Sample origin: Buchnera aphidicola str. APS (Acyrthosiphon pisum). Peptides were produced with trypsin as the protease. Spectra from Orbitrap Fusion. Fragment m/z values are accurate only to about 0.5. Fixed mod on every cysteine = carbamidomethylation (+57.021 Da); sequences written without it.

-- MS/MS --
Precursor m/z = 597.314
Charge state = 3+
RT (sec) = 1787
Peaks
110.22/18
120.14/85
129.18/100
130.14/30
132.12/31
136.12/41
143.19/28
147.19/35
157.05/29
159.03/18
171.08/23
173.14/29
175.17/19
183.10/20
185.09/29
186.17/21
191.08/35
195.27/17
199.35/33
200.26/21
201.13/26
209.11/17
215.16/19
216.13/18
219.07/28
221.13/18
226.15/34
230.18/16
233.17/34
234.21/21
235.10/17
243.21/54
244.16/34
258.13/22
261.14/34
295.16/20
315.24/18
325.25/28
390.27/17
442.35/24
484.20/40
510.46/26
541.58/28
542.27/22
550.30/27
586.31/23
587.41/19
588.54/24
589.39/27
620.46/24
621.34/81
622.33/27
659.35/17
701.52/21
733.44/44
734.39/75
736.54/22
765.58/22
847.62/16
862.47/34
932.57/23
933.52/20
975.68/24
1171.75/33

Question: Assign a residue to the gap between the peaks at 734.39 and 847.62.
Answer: Gap: 113.23 | Match: leucine or isoleucine (L/I) | Residue mass: 113.08

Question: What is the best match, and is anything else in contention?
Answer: NQFTKPLNIIACENK
Estimated confidence: 99%

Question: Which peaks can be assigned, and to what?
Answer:
immonium F	120.14
y1-H2O	129.18
y1	147.19
a2	215.16
b2-NH3	226.15
b2	243.21
y2	261.14
y3 or b3	390.27
y4	550.30
y10++	586.31
y5	621.34
y5 iso1	622.33
y6	734.39
b13++ or y13-H2O++	765.58
y7	847.62
y10	1171.75